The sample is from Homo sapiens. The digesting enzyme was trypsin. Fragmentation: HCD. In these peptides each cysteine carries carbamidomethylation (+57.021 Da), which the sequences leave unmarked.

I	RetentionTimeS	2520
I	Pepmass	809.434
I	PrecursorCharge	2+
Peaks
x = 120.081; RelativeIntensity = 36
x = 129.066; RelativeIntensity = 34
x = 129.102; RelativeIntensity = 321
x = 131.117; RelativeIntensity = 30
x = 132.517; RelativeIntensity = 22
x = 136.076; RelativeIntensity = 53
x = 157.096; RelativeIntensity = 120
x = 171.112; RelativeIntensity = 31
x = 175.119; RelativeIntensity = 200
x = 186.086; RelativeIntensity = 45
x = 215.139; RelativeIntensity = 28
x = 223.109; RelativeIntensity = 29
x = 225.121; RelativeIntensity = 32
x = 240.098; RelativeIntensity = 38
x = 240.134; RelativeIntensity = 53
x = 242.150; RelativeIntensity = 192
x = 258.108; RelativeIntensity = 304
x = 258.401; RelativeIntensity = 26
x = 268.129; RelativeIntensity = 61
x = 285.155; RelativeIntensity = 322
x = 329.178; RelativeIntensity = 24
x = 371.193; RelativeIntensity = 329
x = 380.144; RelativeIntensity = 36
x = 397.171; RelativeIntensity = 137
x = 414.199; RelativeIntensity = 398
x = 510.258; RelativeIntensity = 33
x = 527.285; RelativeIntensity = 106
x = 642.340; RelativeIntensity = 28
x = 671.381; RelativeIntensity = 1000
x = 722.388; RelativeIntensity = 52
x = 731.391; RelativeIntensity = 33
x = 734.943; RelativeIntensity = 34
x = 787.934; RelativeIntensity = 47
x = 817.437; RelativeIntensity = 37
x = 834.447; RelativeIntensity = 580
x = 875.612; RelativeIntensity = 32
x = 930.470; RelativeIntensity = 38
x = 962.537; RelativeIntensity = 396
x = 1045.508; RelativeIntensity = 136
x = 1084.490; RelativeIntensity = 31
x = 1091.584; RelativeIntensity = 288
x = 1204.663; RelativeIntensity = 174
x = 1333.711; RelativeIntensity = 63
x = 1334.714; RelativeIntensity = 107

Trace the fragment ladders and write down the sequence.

For the precursor at m/z 809.434 in charge state 2+, the neutral mass is 1616.853 Da.

y series, reading in from the C-terminus, initial value water plus a proton (19.018):
y1 175.119: +156.101 = R
y ion 671.381: +496.262 = an unresolved gap
y ion 834.447: +163.066 = Y
y ion 962.537: +128.090 = K
y ion 1091.584: +129.047 = E
y ion 1204.663: +113.079 = L/I
y ion 1333.711: +129.048 = E
Spacing between the final y ion and MH+: 284.15 = a gap that fits Q + R (order open)

b series read N-terminus first; origin at a proton (1.007):
b ion 157.096: +156.089 = a gap that fits R, or G + V (order open)
b ion 285.155: +128.059 = Q
b ion 414.199: +129.044 = E
b ion 527.285: +113.086 = L/I

Putting the steps together: <gap 156.089>QELEKY<gap 496.262>R. This is not a full sequence. Leu and Ile weigh the same, so both are written L.

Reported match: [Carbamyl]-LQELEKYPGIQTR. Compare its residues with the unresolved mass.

Gap 156.089 -> [Carbamyl]-L (156.090)
Gap 496.262 -> PGIQT (496.265)
The peptide's calculated mass is 1616.852 Da.

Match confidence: near certain
Assigned peaks:
y6 671.381
y7 834.447
b3 414.199
y8 962.537
QEL internal 371.193
b2 285.155
a1 129.102
QE internal 258.108
y9 1091.584
y1 175.119
IQ internal 242.150
y10 1204.663
b3-NH3 397.171
b1 157.096
b4 527.285
y11 1333.711
b2-NH3 268.129
imm Y 136.076
b12++ 722.388
b7-NH3 930.470
QE-H2O internal 240.098
y12++ 731.391
b4-NH3 510.258
GI internal 171.112